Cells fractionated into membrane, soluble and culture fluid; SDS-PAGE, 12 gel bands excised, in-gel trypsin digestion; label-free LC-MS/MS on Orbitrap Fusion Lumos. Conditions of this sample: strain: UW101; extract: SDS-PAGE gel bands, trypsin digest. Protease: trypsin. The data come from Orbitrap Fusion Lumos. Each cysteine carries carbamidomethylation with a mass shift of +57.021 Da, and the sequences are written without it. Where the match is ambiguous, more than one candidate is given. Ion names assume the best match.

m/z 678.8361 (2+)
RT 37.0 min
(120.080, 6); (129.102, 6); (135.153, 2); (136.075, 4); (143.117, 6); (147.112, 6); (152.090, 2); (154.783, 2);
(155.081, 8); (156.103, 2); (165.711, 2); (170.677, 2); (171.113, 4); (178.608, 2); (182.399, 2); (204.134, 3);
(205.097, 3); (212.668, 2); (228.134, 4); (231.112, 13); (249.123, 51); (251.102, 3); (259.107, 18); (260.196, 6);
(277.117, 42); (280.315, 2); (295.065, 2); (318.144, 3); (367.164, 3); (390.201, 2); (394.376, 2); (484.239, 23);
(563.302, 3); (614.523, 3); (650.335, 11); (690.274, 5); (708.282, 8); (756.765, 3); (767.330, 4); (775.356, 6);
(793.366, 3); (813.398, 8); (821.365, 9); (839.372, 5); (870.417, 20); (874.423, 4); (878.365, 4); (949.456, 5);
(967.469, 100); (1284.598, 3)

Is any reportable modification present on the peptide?
No modifications to list.

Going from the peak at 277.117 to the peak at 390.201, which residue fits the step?
The two peaks differ by 113.084; this matches leucine or isoleucine (L/I), residue mass 113.084.

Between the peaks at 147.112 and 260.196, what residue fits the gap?
With a residue mass of 113.084, leucine or isoleucine (L/I) matches the gap of 113.084.

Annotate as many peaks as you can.
imm(F) (120.080), y1-H2O+ (129.102), imm(Y) (136.075), y1+ (147.112), internal PG (155.081), a2+ (249.123), internal YS (251.102), b2-H2O+ (259.107), y2+ (260.196), b2+ (277.117), internal PGY (318.144), b3+ (390.201), y9++ (484.239), y5+ (563.302), y6+ (650.335), y7+ (813.398), y8+ (870.417), y9-H2O+ (949.456), y9+ (967.469)

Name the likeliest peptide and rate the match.
EFIPGYSSSELK
Reliability: 0.99

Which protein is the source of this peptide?
Peptidase (Fjoh_1024, A5FL66), residues 66 to 77.

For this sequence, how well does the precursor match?
Theoretical m/z 678.8377; mass error -2.4 ppm.